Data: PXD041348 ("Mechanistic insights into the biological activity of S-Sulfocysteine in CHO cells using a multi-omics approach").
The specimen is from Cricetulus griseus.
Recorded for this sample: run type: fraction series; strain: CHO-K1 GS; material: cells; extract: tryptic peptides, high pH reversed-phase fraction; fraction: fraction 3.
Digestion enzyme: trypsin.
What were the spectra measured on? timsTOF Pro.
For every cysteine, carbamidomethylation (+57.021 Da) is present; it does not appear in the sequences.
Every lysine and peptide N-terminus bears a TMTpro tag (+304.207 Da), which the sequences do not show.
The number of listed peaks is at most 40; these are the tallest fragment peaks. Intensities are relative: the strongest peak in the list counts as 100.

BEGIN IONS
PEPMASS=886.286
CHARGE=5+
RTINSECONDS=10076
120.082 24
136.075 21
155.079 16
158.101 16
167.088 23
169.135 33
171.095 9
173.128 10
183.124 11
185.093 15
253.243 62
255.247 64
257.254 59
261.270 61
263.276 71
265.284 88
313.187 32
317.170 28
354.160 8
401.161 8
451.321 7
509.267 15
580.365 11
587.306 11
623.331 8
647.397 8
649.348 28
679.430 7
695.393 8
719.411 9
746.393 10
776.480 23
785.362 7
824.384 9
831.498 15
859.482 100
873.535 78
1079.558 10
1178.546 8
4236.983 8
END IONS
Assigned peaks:
b5: 859.482
y5: 873.535
b3: 649.348
y4: 776.480
int PPVNT: 509.267
int PSTTVT: 587.306
y2: 580.365
b4: 746.393
y1: 451.321
y3: 679.430
Plausible peptides:
* QSEPIPPVNTWEIASLPSTTVTSETLPSSLSPPVEK (prob. 0.60)
Observed mass: 4426.394 Da